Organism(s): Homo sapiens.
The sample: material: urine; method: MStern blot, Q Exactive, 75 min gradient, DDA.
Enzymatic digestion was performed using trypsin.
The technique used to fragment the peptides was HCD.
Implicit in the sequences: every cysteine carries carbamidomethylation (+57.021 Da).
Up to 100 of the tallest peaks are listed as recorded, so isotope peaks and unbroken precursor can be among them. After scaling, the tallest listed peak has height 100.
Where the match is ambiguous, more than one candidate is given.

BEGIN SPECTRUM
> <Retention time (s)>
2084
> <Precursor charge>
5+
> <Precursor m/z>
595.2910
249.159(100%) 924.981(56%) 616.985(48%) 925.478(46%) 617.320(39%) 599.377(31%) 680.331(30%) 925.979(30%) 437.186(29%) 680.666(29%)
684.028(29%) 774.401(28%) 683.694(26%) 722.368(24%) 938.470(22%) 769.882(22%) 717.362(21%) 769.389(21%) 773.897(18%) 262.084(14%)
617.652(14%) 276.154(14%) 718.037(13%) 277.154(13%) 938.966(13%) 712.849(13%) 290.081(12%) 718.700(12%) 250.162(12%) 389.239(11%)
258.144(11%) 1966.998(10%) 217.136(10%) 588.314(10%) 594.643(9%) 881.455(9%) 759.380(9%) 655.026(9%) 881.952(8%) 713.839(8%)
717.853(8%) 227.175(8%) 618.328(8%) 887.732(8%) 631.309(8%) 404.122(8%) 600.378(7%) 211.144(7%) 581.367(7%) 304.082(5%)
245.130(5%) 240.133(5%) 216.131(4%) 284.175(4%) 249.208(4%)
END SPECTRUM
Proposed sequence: YICENQDSISSKLKECCEKPLLEK as its M+1 isotope, 90%
PTMs: only the fixed ones
Chemical formula: C125H207N33O44S3
Theoretical neutral mass: 2970.4137 Da
Bond coverage: 9 of 23
Source protein: Albumin (ALB, P02768)
Neutral mass: 2971.419 Da (M+1 peak)
Residues whose order the peaks leave open: Y1-C3, E4-D7, S8-I9, S11-K12, K14-K19, P20-L21, E23-K24
Ion assignments:
m/z 276.154: y2
m/z 389.239: y3
m/z 599.377: y5
m/z 717.362: y11(2+)
m/z 773.897: y12(2+)
m/z 881.455: y14(2+)
m/z 924.981: y15(2+)
m/z 616.985: y15(3+)
m/z 683.694: y17(3+)
m/z 437.186: b3
m/z 258.144: y2-18
m/z 581.367: y5-18
m/z 249.159: a2
m/z 211.144: int. PL
m/z 227.175: int. LL
m/z 262.084: int. CE-28
m/z 290.081: int. CE
m/z 404.122: int. CEN
m/z 250.162: a2 13C
m/z 600.378: y5 13C
m/z 617.320: y15(3+) 13C
m/z 617.652: y15(3+) 13C2
m/z 684.028: y17(3+) 13C
m/z 774.401: y12(2+) 13C
m/z 881.952: y14(2+) 13C
m/z 925.478: y15(2+) 13C
m/z 925.979: y15(2+) 13C2